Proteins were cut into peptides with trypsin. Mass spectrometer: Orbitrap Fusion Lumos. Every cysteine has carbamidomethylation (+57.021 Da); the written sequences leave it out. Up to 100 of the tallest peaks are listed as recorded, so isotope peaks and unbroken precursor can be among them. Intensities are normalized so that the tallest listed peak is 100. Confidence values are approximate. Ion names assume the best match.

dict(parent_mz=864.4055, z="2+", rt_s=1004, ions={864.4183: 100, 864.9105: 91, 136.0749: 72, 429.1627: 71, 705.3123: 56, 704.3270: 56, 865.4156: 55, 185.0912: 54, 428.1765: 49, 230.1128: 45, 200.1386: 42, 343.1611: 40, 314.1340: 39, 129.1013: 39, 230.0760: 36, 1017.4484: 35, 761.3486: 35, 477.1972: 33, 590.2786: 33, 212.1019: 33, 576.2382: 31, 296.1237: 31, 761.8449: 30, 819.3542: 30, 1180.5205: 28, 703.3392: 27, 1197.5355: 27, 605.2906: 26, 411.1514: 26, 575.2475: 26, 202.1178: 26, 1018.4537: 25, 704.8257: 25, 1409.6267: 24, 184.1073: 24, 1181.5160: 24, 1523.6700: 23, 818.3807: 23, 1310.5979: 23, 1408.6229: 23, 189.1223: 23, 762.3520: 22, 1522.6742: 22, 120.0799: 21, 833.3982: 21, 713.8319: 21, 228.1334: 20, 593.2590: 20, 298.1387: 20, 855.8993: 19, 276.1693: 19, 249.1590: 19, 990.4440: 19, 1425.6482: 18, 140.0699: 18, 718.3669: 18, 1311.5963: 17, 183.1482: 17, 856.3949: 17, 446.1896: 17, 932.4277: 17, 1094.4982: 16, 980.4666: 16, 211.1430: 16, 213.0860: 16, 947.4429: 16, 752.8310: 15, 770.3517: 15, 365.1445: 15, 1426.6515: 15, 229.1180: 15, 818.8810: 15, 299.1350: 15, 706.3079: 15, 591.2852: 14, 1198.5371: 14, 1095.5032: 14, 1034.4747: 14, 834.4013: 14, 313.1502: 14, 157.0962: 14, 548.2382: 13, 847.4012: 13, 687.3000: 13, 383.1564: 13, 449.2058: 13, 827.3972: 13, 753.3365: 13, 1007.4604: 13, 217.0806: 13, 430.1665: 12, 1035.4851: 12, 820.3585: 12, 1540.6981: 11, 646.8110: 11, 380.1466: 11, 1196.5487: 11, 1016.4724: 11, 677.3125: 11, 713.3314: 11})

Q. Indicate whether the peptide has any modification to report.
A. Nope.

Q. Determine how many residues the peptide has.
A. Length: 15 residues.

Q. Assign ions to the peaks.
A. 189.12 y2 +IG, 1007.46 y9, 230.11 b2 +QT, 446.19 b4 +TD, 593.26 b5 +F, 1034.47 b9, 1197.54 b10 +Y, 1310.60 b11 +L, 1425.65 b12 +D, 713.33 b12 2+, 770.35 b13 2+ +N, 677.31 y6-NH3, 990.44 y9-NH3, 212.10 b2-H2O, 213.09 b2-NH3, 313.15 b3-H2O, 314.13 b3-NH3, 428.18 b4-H2O, 429.16 b4-NH3, 575.25 b5-H2O, 576.24 b5-NH3, 703.34 b6-H2O, 704.33 b6-NH3, 1016.47 b9-H2O, 1017.45 b9-NH3, 1180.52 b10-NH3, 590.28 b10-H2O 2+, 646.81 b11-H2O 2+, 1408.62 b12-NH3, 1522.67 b13-NH3, 761.35 b13-H2O 2+, 818.38 b14-NH3 2+, 202.12 a2, 855.90 parent-NH3 2+, 157.10 int(PS-CO), 185.09 int(PS), 200.14 int(NI-CO), 217.08 int(TD), 228.13 int(NI), 229.12 int(LD), 230.08 int(DN), 276.17 int(FK), 343.16 int(LDN), 380.15 int(SEY), 477.20 int(PSEY), 120.08 imm. F, 136.07 imm. Y, 430.17 b4-NH3 isotope, 761.84 b13-H2O 2+ isotope, 762.35 b13-H2O 2+ 2nd isotope, 818.88 b14-NH3 2+ isotope, 856.39 parent-NH3 2+ isotope, 1018.45 b9-NH3 isotope, 1035.49 b9 isotope, 1181.52 b10-NH3 isotope, 1198.54 b10 isotope, 1311.60 b11 isotope, 1409.63 b12-NH3 isotope, 1426.65 b12 isotope, 1523.67 b13-NH3 isotope

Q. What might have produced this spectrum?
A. QTTDFKPSEYLDNIG
Match probability: 99%
Next best: none

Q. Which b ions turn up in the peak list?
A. b2, b4, b5, b9, b10, b11, b12 and b13.

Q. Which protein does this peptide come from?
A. F420-non-reducing hydrogenase large subunit (HNP85_001409, A0A7J9NQH2), residues 248 to 262 (shared; other genes: 5).